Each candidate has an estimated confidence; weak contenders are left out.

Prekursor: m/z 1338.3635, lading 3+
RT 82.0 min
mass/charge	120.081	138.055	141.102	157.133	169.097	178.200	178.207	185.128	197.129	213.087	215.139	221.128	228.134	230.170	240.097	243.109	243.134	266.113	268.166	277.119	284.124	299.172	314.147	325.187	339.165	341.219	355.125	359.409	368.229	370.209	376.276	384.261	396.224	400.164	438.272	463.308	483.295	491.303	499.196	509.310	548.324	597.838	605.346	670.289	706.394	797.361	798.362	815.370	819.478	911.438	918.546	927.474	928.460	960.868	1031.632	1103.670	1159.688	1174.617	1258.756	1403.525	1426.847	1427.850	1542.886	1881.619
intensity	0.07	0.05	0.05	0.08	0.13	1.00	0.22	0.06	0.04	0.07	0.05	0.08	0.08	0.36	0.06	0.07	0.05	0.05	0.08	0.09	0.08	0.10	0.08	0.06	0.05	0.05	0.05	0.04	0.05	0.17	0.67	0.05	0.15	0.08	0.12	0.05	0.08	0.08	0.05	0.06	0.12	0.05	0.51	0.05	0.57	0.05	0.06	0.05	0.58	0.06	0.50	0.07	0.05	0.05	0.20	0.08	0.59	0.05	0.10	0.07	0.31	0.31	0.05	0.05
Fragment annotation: y1 = 376.28; y2 = 491.30; y3 = 548.32; y4 = 605.35; y5 = 706.39; y6 = 819.48; y7 = 918.55; y8 = 1031.63; y10 = 1159.69; y11 = 1258.76; y13 = 1426.85; b2 = 185.13; b3 = 299.17; b4 = 370.21; b5 = 483.30; b9 = 927.47; b8-NH3 = 797.36; a2 = 157.13; internal-PA-CO = 141.10; internal-PA = 169.10; internal-LT-H2O = 197.13; internal-DP = 213.09; internal-LT = 215.14; internal-LN = 228.13; internal-NQ = 243.11; internal-IE = 243.13; internal-PAV = 268.17; internal-FE = 277.12; internal-DPA = 284.12; internal-NQA = 314.15; internal-PAVG = 325.19; internal-VGAI = 341.22; internal-PAVGA = 396.22; internal-PAVGAI = 509.31; imm F = 120.08; cleaved tag = 230.17; y13 isotope = 1427.85
Likeliest peptide: ALNALC[Carbamidomethyl]NGLIEELNQALETFEQDPAVGAIVLTGGDK[TMT6plex] (good, 90%)
Formula: C172[13C]4H287N44[15N]O59S
Monoisotopic mass: 4012.0666 Da
Precursor mass error: +0.5 ppm
Explained intensity: 72%
Bonds covered: 16 of 35
Neutral mass: 4012.069 Da
Residues the ladder does not order: A1-L2, C6-L9, I10-D23, P24-A25, G27-A28

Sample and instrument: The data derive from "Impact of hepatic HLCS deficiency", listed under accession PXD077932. The sample was obtained from Mus musculus. Recorded for this sample: run type: fraction series; material: liver; genotype: Hlcs floxed; time: 24 h fasted; tmt mix: eGFP-injected control and iCre-injected Hlcs liver knockout; fraction: 5. The protein sample was treated with trypsin for digestion. Spectra from Orbitrap Fusion Lumos, fragmentation method HCD.